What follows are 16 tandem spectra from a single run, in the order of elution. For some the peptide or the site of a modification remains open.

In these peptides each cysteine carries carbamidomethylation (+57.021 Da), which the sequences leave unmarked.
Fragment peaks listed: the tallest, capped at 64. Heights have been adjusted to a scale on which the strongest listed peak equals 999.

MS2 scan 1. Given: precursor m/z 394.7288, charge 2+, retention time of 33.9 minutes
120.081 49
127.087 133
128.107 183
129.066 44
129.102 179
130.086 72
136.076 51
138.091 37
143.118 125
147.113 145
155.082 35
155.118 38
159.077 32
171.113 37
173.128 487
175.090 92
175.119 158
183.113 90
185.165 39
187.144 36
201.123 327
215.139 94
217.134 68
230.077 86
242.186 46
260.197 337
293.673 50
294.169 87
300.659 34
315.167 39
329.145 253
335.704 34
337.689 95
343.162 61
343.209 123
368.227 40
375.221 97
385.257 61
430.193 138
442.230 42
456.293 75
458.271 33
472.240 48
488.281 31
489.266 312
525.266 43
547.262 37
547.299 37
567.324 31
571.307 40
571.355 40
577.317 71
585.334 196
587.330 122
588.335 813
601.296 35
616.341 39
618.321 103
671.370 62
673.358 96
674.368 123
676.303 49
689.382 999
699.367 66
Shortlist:
#1 VTVNDLK (almost certain)
Molecular formula: C34H61N9O12
Calculated monoisotopic mass: 787.4440 Da
Mass error: -1.2 ppm
Explained intensity: 61%
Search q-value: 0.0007
Observed mass: 787.443 Da
Residues the ladder does not order: none
Assignments:
* 147.113 = y1+
* 260.197 = y2+
* 375.221 = y3+
* 489.266 = y4+
* 588.335 = y5+
* 689.382 = y6+
* 201.123 = b2+
* 129.102 = y1-H2O+
* 130.086 = y1-NH3+
* 242.186 = y2-H2O+
* 472.240 = y4-NH3+
* 571.307 = y5-NH3+
* 671.370 = y6-H2O+
* 183.113 = b2-H2O+
* 173.128 = a2+
* 230.077 = ND internal
* 315.167 = TVN internal
* 329.145 = VND internal
* 343.162 = NDL internal
* 430.193 = TVND internal
* 442.230 = VNDL internal

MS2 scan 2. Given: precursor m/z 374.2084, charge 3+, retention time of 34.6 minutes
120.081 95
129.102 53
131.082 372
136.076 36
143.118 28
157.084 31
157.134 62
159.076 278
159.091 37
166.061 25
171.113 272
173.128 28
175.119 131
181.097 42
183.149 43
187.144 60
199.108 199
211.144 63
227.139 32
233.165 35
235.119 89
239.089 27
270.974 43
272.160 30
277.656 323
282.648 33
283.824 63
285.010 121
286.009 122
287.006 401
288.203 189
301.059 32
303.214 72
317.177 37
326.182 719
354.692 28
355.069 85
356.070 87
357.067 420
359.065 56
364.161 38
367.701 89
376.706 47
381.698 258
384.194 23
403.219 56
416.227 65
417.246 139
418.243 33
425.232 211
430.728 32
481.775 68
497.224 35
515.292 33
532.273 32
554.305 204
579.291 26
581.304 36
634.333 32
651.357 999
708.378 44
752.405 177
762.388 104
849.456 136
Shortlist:
#1 SALPTPHEIR (almost certain)
Molecular formula: C49H81N15O15
Calculated monoisotopic mass: 1119.6037 Da
Mass error: -0.3 ppm
Explained intensity: 65%
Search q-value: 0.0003
Observed mass: 1119.603 Da
Residues the ladder does not order: S1-A2
Assignments:
* 175.119 = y1+
* 288.203 = y2+
* 417.246 = y3+
* 554.305 = y4+
* 277.656 = y4++
* 651.357 = y5+
* 326.182 = y5++
* 752.405 = y6+
* 376.706 = y6++
* 849.456 = y7+
* 425.232 = y7++
* 283.824 = y7+++
* 481.775 = y8++
* 159.076 = b2+
* 272.160 = b3+
* 634.333 = y5-NH3+
* 317.177 = y5-H2O++
* 367.701 = y6-H2O++
* 416.227 = y7-H2O++
* 131.082 = a2+
* 171.113 = PT-CO internal
* 181.097 = PT-H2O internal
* 183.149 = LP-CO internal
* 199.108 = PT internal
* 211.144 = LP internal
* 235.119 = PH internal
* 364.161 = PHE internal

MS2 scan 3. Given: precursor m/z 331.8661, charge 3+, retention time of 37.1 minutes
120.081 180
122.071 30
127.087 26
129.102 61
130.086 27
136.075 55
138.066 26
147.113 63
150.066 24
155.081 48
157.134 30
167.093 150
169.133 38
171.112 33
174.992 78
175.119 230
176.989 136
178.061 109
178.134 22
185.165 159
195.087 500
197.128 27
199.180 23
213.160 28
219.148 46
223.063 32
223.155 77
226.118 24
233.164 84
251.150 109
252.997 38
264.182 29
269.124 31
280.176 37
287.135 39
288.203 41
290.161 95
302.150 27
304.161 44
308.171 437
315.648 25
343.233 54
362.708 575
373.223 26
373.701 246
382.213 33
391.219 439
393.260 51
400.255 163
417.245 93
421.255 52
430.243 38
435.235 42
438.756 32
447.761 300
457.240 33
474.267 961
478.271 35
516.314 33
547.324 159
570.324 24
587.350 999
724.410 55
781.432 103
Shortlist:
#1 VLGHLGLER (almost certain)
Molecular formula: C44H76N14O12
Calculated monoisotopic mass: 992.5767 Da
Mass error: -0.2 ppm
Explained intensity: 70%
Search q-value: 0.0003
Observed mass: 992.576 Da
Residues the ladder does not order: none
Assignments:
* 175.119 = y1+
* 304.161 = y2+
* 417.245 = y3+
* 474.267 = y4+
* 587.350 = y5+
* 724.410 = y6+
* 362.708 = y6++
* 781.432 = y7+
* 391.219 = y7++
* 447.761 = y8++
* 213.160 = b2+
* 287.135 = y2-NH3+
* 457.240 = y4-NH3+
* 570.324 = y5-NH3+
* 382.213 = y7-H2O++
* 438.756 = y8-H2O++
* 185.165 = a2+
* 167.093 = GH-CO internal
* 171.112 = LG internal
* 195.087 = GH internal
* 223.155 = HL-CO internal
* 251.150 = HL internal
* 308.171 = LGH internal
* 421.255 = LGHL internal

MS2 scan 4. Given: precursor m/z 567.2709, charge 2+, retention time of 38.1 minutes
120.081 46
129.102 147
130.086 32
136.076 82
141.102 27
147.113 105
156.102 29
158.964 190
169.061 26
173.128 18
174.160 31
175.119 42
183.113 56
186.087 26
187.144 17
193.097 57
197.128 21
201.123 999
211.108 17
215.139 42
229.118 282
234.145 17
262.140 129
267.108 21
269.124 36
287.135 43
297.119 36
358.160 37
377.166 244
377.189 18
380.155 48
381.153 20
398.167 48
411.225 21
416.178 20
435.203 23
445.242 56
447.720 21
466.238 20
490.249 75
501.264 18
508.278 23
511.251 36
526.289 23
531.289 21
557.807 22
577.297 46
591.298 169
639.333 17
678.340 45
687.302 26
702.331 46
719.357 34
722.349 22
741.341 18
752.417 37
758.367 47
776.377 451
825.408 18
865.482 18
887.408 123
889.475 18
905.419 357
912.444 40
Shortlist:
#1 DLEGQTIDDK (almost certain)
Molecular formula: C46H76N12O21
Calculated monoisotopic mass: 1132.5248 Da
Mass error: +2.2 ppm
Explained intensity: 71%
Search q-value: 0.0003
Observed mass: 1132.527 Da
Residues the ladder does not order: D1-L2
Assignments:
* 147.113 = y1+
* 262.140 = y2+
* 377.166 = y3+
* 490.249 = y4+
* 591.298 = y5+
* 719.357 = y6+
* 776.377 = y7+
* 905.419 = y8+
* 229.118 = b2+
* 358.160 = b3+
* 129.102 = y1-H2O+
* 130.086 = y1-NH3+
* 702.331 = y6-NH3+
* 758.367 = y7-H2O+
* 887.408 = y8-H2O+
* 211.108 = b2-H2O+
* 201.123 = a2+
* 186.087 = GQ internal
* 187.144 = TI-CO internal
* 197.128 = TI-H2O internal
* 215.139 = TI internal
* 269.124 = GQT-H2O internal
* 287.135 = GQT internal
* 416.178 = EGQT internal

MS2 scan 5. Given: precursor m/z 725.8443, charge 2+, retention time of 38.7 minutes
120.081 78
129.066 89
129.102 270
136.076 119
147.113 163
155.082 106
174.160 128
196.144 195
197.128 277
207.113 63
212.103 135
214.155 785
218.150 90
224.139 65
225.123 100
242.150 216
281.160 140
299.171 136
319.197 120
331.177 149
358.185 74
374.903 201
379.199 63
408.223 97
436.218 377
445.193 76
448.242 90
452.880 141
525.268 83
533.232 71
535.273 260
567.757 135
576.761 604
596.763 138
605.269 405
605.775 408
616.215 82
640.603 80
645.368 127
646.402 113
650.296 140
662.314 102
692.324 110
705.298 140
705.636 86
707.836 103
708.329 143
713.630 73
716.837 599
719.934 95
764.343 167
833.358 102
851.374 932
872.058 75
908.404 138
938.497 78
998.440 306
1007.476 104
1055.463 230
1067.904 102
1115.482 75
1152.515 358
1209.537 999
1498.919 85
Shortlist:
#1 QIGPGFSNDSETAK (almost certain)
Molecular formula: C61H95N17O24
Calculated monoisotopic mass: 1449.6736 Da
Mass error: +0.3 ppm
Explained intensity: 70%
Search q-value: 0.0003
Observed mass: 1449.674 Da
Residues the ladder does not order: Q1-I2
Assignments:
* 147.113 = y1+
* 218.150 = y2+
* 319.197 = y3+
* 448.242 = y4+
* 535.273 = y5+
* 650.296 = y6+
* 764.343 = y7+
* 851.374 = y8+
* 998.440 = y9+
* 1055.463 = y10+
* 1152.515 = y11+
* 576.761 = y11++
* 1209.537 = y12+
* 605.269 = y12++
* 242.150 = b2+
* 299.171 = b3+
* 129.102 = y1-H2O+
* 833.358 = y8-H2O+
* 567.757 = y11-H2O++
* 596.763 = y12-NH3++
* 224.139 = b2-H2O+
* 225.123 = b2-NH3+
* 281.160 = b3-H2O+
* 379.199 = b4-NH3+
* 436.218 = b5-NH3+
* 214.155 = a2+
* 716.837 = prec-H2O++
* 155.082 = GP internal
* 212.103 = GPG internal
* 120.081 = Imm-F
* 605.775 = y12++ M+1
Probable second peptide in the scan: LSDEVTDSPM[+15.9949]VDK, 2+, precursor 726.33. Ions: b4+ 445.193, y6+ 692.324, y8+ 908.404, y9+ 1007.476

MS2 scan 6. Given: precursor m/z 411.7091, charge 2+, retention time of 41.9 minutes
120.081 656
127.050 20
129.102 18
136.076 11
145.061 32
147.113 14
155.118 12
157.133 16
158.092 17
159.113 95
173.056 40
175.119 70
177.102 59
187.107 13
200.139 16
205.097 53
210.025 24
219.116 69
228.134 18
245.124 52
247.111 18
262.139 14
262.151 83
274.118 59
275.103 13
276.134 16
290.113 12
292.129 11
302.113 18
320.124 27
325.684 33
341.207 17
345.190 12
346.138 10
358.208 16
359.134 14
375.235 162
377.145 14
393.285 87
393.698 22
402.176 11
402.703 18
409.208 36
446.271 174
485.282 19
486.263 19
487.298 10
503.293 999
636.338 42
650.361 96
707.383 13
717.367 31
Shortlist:
#1 DGFRAEK (more likely than not)
Observed mass: 821.404 Da
Assignments:
* 147.113 = y1+
* 503.293 = y4+
* 650.361 = y5+
* 325.684 = y5++
* 707.383 = y6+
* 173.056 = b2+
* 320.124 = b3+
* 129.102 = y1-H2O+
* 485.282 = y4-H2O+
* 486.263 = y4-NH3+
* 345.190 = y6-H2O++
* 302.113 = b3-H2O+
* 145.061 = a2+
* 292.129 = a3+
* 402.703 = prec-H2O++
* 177.102 = GF-CO internal
* 205.097 = GF internal
* 120.081 = Imm-F

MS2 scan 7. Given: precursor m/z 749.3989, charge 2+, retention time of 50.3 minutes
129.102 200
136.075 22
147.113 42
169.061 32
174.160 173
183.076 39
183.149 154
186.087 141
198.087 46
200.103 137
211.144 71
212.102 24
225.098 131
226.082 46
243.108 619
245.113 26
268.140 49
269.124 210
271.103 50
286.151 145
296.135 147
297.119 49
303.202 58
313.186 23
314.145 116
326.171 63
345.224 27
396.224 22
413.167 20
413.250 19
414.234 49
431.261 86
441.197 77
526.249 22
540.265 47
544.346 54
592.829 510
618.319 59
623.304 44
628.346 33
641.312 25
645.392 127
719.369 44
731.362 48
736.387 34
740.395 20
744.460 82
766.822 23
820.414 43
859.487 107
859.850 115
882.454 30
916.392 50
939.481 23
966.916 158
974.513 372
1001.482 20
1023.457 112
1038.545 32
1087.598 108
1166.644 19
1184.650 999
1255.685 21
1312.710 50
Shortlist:
#1 ANGAPIDDVTIQGVK (almost certain)
Molecular formula: C64H108N18O23
Calculated monoisotopic mass: 1496.7835 Da
Mass error: -0.1 ppm
Explained intensity: 74%
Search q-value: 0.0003
Observed mass: 1496.783 Da
Residues the ladder does not order: A1-N2, G13-V14
Assignments:
* 147.113 = y1+
* 303.202 = y3+
* 431.261 = y4+
* 544.346 = y5+
* 645.392 = y6+
* 744.460 = y7+
* 859.487 = y8+
* 974.513 = y9+
* 1087.598 = y10+
* 1184.650 = y11+
* 592.829 = y11++
* 1255.685 = y12+
* 628.346 = y12++
* 1312.710 = y13+
* 186.087 = b2+
* 243.108 = b3+
* 314.145 = b4+
* 129.102 = y1-H2O+
* 413.250 = y4-H2O+
* 414.234 = y4-NH3+
* 1166.644 = y11-H2O+
* 169.061 = b2-NH3+
* 225.098 = b3-H2O+
* 226.082 = b3-NH3+
* 296.135 = b4-H2O+
* 297.119 = b4-NH3+
* 286.151 = a4+
* 740.395 = prec-H2O++
* 183.149 = PI-CO internal
* 211.144 = PI internal
* 326.171 = PID internal
* 441.197 = PIDD internal
* 540.265 = PIDDV internal
* 641.312 = PIDDVT internal

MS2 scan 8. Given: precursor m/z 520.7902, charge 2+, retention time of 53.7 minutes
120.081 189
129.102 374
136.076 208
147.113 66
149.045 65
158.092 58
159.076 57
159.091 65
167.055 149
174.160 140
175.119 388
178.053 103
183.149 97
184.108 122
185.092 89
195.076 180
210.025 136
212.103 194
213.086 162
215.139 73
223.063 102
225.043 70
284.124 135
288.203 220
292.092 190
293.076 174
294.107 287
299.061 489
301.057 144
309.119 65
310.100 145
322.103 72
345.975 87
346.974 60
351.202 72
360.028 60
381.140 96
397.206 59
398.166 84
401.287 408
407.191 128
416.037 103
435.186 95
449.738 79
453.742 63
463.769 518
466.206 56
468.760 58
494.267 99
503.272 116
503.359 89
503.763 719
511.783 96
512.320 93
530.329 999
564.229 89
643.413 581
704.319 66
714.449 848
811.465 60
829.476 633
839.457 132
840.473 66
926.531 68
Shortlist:
#1 NPDALELIR (almost certain)
Molecular formula: C45H77N13O15
Calculated monoisotopic mass: 1039.5662 Da
Mass error: -0.3 ppm
Explained intensity: 53%
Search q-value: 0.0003
Observed mass: 1039.566 Da
Residues the ladder does not order: none
Assignments:
* 175.119 = y1+
* 288.203 = y2+
* 401.287 = y3+
* 530.329 = y4+
* 643.413 = y5+
* 714.449 = y6+
* 829.476 = y7+
* 926.531 = y8+
* 463.769 = y8++
* 212.103 = b2+
* 398.166 = b4+
* 158.092 = y1-NH3+
* 512.320 = y4-H2O+
* 811.465 = y7-H2O+
* 195.076 = b2-NH3+
* 309.119 = b3-H2O+
* 310.100 = b3-NH3+
* 381.140 = b4-NH3+
* 184.108 = a2+
* 511.783 = prec-H2O++
* 185.092 = PD-CO internal
* 213.086 = PD internal
* 284.124 = PDA internal
* 397.206 = PDAL internal

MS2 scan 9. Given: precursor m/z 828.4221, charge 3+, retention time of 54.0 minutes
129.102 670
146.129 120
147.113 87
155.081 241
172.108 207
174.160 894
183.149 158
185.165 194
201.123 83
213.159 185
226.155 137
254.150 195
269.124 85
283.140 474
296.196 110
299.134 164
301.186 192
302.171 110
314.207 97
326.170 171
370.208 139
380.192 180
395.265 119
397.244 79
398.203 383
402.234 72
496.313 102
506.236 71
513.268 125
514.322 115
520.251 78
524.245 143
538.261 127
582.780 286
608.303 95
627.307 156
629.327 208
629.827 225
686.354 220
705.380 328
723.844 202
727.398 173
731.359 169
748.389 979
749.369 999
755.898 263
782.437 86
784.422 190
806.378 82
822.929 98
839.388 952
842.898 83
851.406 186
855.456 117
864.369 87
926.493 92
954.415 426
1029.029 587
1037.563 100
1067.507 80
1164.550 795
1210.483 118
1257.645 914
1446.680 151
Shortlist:
#1 LVTVTPGNPGTPGQPIDPDNPDGPK (almost certain)
Molecular formula: C108H171N29O38
Calculated monoisotopic mass: 2482.2340 Da
Mass error: +4.2 ppm
Explained intensity: 47%
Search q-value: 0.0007
Observed mass: 2482.244 Da
Residues the ladder does not order: L1-V2, V4-T5, P6-N8, P9-T11, P12-Q14, P18-D19, P21-D22, G23-P24
Assignments:
* 147.113 = y1+
* 301.186 = y3+
* 513.268 = y5+
* 627.307 = y6+
* 839.388 = y8+
* 954.415 = y9+
* 1067.507 = y10+
* 1164.550 = y11+
* 582.780 = y11++
* 1446.680 = y14+
* 723.844 = y14++
* 851.406 = y17++
* 213.159 = b2+
* 314.207 = b3+
* 514.322 = b5+
* 782.437 = b8+
* 1037.563 = b11+
* 129.102 = y1-H2O+
* 226.155 = y2-H2O+
* 398.203 = y4-H2O+
* 842.898 = y17-NH3++
* 296.196 = b3-H2O+
* 395.265 = b4-H2O+
* 496.313 = b5-H2O+
* 185.165 = a2+
* 269.124 = PGN internal
* 283.140 = PGQ internal
* 302.171 = TVT internal
* 326.170 = PID internal
* 380.192 = PGQP internal
* 524.245 = PGNPGT internal
* 538.261 = PGTPGQ internal
* 608.303 = PGQPID internal

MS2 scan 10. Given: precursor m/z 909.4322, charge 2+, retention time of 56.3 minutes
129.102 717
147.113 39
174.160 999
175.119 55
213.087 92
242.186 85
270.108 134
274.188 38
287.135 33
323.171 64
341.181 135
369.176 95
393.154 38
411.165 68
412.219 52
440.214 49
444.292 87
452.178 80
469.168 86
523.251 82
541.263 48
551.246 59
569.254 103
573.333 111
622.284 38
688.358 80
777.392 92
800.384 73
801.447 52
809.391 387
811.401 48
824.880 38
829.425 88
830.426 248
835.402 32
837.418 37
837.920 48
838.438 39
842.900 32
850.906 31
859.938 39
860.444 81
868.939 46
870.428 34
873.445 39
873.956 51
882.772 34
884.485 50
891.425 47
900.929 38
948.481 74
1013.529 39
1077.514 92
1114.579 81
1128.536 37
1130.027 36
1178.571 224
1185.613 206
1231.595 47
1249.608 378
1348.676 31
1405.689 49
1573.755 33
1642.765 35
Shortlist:
#1 EAPDGVATEM[+15.9949]LDEGLVR (almost certain)
Molecular formula: C75H124N20O30S
Calculated monoisotopic mass: 1816.8513 Da
Mass error: -0.8 ppm
Explained intensity: 44%
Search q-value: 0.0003
Observed mass: 1816.850 Da
Residues the ladder does not order: E1-A2, P3-D4, G14-L15
Assignments:
* 175.119 = y1+
* 274.188 = y2+
* 444.292 = y4+
* 573.333 = y5+
* 688.358 = y6+
* 801.447 = y7+
* 948.481 = y8+
* 1077.514 = y9+
* 1178.571 = y10+
* 1249.608 = y11+
* 1348.676 = y12+
* 1405.689 = y13+
* 809.391 = y15++
* 569.254 = b6+
* 884.485 = y8-CH4SO+
* 1013.529 = y9-CH4SO+
* 1114.579 = y10-CH4SO+
* 1185.613 = y11-CH4SO+
* 1231.595 = y11-H2O+
* 777.392 = y15-CH4SO++
* 800.384 = y15-H2O++
* 452.178 = b5-H2O+
* 551.246 = b6-H2O+
* 622.284 = b7-H2O+
* 541.263 = a6+
* 270.108 = PDG internal
* 369.176 = PDGV internal
* 440.214 = PDGVA internal

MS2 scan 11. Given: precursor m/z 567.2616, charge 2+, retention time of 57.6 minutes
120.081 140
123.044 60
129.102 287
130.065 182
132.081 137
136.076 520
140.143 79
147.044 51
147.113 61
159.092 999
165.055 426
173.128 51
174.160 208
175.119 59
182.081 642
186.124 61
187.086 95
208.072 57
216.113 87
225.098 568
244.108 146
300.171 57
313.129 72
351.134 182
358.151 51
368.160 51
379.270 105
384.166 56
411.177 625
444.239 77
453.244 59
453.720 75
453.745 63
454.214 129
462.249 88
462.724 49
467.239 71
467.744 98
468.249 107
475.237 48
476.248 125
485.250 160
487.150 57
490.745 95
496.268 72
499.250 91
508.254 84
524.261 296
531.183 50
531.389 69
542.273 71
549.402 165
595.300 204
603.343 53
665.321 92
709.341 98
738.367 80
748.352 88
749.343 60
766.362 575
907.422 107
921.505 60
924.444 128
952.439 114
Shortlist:
#1 SHWLANGWY (almost certain)
Molecular formula: C55H68N14O13
Calculated monoisotopic mass: 1132.5090 Da
Mass error: -0.3 ppm
Explained intensity: 56%
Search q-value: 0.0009
Observed mass: 1132.509 Da
Residues the ladder does not order: S1-H2
Assignments:
* 182.081 = y1+
* 368.160 = y2+
* 225.098 = b2+
* 411.177 = b3+
* 524.261 = b4+
* 595.300 = b5+
* 709.341 = b6+
* 766.362 = b7+
* 952.439 = b8+
* 748.352 = b7-H2O+
* 749.343 = b7-NH3+
* 496.268 = a4+
* 738.367 = a7+
* 924.444 = a8+
* 216.113 = GW-CO internal
* 244.108 = GW internal
* 300.171 = WL internal
* 358.151 = NGW internal
* 485.250 = WLAN internal
* 136.076 = Imm-Y
* 159.092 = Imm-W

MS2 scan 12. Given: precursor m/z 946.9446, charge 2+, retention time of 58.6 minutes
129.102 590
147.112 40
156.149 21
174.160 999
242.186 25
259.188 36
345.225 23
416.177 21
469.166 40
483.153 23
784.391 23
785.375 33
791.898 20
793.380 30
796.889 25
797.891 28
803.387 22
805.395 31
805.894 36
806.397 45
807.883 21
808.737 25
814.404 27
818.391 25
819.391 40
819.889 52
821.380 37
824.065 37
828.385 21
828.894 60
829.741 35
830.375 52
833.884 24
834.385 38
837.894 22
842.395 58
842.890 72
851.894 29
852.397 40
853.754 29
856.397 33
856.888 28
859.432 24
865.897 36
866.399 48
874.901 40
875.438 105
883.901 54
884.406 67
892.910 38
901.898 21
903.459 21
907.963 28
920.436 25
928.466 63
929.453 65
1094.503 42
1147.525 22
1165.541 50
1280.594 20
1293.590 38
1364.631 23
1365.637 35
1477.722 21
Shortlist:
#1 SAEQLAQAWEYAQQGGR (highly likely)
Molecular formula: C81H121N25O28
Calculated monoisotopic mass: 1891.8813 Da
Mass error: -3.5 ppm
Explained intensity: 7%
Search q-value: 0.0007
Observed mass: 1891.875 Da
Residues the ladder does not order: S1-E3, W9-R17
Assignments:
* 1094.503 = y9+
* 1165.541 = y10+
* 1293.590 = y11+
* 1364.631 = y12+
* 1477.722 = y13+
* 803.387 = y14++
* 416.177 = b4+
* 1147.525 = y10-H2O+
* 1365.637 = y12+ M+1

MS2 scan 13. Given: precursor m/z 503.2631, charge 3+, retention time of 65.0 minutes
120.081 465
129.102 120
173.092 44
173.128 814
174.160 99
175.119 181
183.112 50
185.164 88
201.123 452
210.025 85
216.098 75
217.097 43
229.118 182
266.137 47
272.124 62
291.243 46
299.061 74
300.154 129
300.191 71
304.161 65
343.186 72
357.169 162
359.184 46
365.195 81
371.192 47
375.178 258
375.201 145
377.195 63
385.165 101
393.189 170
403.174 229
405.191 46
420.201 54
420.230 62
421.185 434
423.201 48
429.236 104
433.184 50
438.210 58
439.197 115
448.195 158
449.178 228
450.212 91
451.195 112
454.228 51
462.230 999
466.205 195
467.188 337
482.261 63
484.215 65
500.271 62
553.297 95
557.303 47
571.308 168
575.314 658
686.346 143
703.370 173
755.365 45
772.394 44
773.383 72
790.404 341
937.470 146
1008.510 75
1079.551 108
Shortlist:
#1 SLVEAAFSQLSAER (almost certain)
Molecular formula: C65H106N18O23
Calculated monoisotopic mass: 1506.7678 Da
Mass error: -0.2 ppm
Explained intensity: 61%
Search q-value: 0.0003
Observed mass: 1506.767 Da
Residues the ladder does not order: S1-L2
Assignments:
* 175.119 = y1+
* 304.161 = y2+
* 375.201 = y3+
* 462.230 = y4+
* 575.314 = y5+
* 703.370 = y6+
* 790.404 = y7+
* 937.470 = y8+
* 1008.510 = y9+
* 1079.551 = y10+
* 201.123 = b2+
* 300.191 = b3+
* 429.236 = b4+
* 500.271 = b5+
* 571.308 = b6+
* 557.303 = y5-H2O+
* 686.346 = y6-NH3+
* 343.186 = y6-H2O++
* 772.394 = y7-H2O+
* 773.383 = y7-NH3+
* 183.112 = b2-H2O+
* 482.261 = b5-H2O+
* 553.297 = b6-H2O+
* 173.128 = a2+
* 216.098 = SQ internal
* 229.118 = VE internal
* 272.124 = EAA internal
* 300.154 = VEA internal
* 371.192 = VEAA internal
* 120.081 = Imm-F

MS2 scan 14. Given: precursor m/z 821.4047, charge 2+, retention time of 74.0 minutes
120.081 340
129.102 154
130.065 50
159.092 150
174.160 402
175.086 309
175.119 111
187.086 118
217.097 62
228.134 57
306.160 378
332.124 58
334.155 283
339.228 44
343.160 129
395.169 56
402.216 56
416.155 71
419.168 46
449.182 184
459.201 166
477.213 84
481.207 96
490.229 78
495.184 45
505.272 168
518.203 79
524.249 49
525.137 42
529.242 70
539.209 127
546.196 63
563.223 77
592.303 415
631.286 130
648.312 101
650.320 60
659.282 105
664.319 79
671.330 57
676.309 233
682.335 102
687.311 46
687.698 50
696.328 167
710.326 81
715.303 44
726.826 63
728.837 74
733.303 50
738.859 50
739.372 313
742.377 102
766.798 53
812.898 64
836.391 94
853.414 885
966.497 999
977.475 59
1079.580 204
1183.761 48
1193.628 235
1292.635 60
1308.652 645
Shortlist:
#1 FWDNLLNFSGTATR (almost certain)
Molecular formula: C75H108N20O22
Calculated monoisotopic mass: 1640.7947 Da
Mass error: +0.1 ppm
Explained intensity: 64%
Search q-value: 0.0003
Observed mass: 1640.795 Da
Residues the ladder does not order: F1-W2, G10-T13
Assignments:
* 175.119 = y1+
* 505.272 = y5+
* 592.303 = y6+
* 739.372 = y7+
* 853.414 = y8+
* 966.497 = y9+
* 1079.580 = y10+
* 1193.628 = y11+
* 1308.652 = y12+
* 334.155 = b2+
* 449.182 = b3+
* 563.223 = b4+
* 676.309 = b5+
* 836.391 = y8-NH3+
* 738.859 = y13-H2O++
* 546.196 = b4-NH3+
* 659.282 = b5-NH3+
* 306.160 = a2+
* 648.312 = a5+
* 228.134 = NL internal
* 343.160 = DNL internal
* 416.155 = WDN internal
* 529.242 = WDNL internal
* 120.081 = Imm-F
* 159.092 = Imm-W

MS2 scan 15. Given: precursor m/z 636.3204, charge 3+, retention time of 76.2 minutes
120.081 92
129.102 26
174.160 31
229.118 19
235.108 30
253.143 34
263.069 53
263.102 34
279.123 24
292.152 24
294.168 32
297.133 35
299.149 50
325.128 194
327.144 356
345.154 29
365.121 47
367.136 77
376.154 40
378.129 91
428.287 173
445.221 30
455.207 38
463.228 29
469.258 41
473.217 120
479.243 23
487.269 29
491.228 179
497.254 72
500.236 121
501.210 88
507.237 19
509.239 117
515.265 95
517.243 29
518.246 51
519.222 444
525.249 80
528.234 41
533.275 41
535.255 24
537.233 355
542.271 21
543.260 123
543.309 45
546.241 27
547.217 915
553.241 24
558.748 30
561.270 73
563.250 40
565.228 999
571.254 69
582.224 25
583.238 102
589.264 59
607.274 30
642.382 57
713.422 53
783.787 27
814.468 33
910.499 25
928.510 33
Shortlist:
#1 FDDIIDM[+15.9949]INTAVDPAIK (highly likely)
Molecular formula: C84H135N19O29S
Calculated monoisotopic mass: 1905.9394 Da
Mass error: -0.0 ppm
Explained intensity: 11%
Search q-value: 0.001
Observed mass: 1905.939 Da
Residues the ladder does not order: F1-D2, I4-I8, P14-K17
Assignments:
* 428.287 = y4+
* 543.309 = y5+
* 642.382 = y6+
* 713.422 = y7+
* 814.468 = y8+
* 928.510 = y9+
* 263.102 = b2+
* 378.129 = b3+
* 129.102 = y1-H2O+
* 910.499 = y9-H2O+
* 235.108 = a2+
* 120.081 = Imm-F

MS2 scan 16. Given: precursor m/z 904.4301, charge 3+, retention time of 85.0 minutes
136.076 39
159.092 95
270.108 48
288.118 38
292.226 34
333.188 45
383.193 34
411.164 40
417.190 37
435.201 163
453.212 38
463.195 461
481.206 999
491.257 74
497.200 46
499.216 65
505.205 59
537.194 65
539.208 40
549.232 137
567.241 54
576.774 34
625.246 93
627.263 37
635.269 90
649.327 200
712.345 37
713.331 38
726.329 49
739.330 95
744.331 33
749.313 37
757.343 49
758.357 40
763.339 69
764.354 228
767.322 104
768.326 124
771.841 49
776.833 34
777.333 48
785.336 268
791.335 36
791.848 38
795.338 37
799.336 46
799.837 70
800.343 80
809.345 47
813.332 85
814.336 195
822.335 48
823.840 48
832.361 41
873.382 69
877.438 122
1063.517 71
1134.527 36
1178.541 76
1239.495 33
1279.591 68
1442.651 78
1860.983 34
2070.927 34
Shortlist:
#1 DATIDEVEPTVVYTDWLDGTSATGR (almost certain)
Molecular formula: C117H179N29O45
Calculated monoisotopic mass: 2710.2610 Da
Mass error: +2.8 ppm
Explained intensity: 24%
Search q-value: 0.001
Observed mass: 2710.268 Da
Residues the ladder does not order: D1-T3, I4-E8, P9-V12, G19-T20, S21-A22, T23-R25
Assignments:
* 333.188 = y3+
* 491.257 = y5+
* 649.327 = y7+
* 764.354 = y8+
* 877.438 = y9+
* 1063.517 = y10+
* 1178.541 = y11+
* 1279.591 = y12+
* 1442.651 = y13+
* 288.118 = b3+
* 873.382 = b8+
* 270.108 = b3-H2O+
* 383.193 = b4-H2O+
* 627.263 = b6-H2O+
* 726.329 = b7-H2O+
* 136.076 = Imm-Y
* 159.092 = Imm-W

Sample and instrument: Digestion enzyme: trypsin. The measurements were made on Q Exactive HF.